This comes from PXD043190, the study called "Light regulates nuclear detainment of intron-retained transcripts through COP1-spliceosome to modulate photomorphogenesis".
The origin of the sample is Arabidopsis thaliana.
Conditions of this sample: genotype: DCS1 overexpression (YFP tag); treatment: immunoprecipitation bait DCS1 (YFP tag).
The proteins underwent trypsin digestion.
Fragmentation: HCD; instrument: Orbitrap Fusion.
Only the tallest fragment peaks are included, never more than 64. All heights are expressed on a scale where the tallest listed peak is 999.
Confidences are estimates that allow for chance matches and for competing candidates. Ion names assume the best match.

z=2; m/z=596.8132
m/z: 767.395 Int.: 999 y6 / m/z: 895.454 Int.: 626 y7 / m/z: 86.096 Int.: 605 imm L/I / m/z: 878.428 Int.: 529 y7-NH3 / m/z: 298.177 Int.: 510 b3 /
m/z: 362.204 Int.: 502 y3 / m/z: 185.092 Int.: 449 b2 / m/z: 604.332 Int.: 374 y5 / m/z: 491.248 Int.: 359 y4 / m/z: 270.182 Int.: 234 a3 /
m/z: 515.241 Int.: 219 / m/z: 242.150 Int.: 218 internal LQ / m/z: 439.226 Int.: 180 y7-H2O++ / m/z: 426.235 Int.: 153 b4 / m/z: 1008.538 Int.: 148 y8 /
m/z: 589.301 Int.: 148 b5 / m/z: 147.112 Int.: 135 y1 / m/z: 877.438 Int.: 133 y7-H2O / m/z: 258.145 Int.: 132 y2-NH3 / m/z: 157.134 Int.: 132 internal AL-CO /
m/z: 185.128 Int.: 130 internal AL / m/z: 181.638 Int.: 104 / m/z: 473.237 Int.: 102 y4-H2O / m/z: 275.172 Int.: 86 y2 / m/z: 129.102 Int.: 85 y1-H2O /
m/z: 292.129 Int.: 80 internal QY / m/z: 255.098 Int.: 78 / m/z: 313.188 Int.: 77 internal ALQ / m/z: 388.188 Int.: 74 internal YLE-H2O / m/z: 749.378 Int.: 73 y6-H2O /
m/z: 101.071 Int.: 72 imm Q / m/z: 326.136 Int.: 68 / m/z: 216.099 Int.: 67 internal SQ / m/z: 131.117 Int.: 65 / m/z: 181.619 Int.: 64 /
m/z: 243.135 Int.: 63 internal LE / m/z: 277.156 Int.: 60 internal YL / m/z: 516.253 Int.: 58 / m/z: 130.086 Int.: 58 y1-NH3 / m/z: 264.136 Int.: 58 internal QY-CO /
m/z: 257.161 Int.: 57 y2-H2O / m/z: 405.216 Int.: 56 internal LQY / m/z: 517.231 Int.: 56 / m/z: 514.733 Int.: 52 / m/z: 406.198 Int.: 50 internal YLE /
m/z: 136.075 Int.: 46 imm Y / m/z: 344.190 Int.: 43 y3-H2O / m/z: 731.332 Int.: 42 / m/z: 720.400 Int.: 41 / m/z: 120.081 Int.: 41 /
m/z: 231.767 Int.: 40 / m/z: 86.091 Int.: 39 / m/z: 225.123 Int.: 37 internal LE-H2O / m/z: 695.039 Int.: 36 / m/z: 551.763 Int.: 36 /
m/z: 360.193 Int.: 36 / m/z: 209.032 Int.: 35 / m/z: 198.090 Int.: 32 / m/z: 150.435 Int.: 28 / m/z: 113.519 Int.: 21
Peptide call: [+42.0106]-AALQYLESQK
Estimated probability: 99%
Other possibilities: nothing close
PTMs: acetylation on the N-terminus
Formula: C53H85N13O18
Theoretical neutral mass: 1191.6136 Da
Precursor error: -1.4 ppm
Intensity explained: 87%
Bond coverage: 8 of 9
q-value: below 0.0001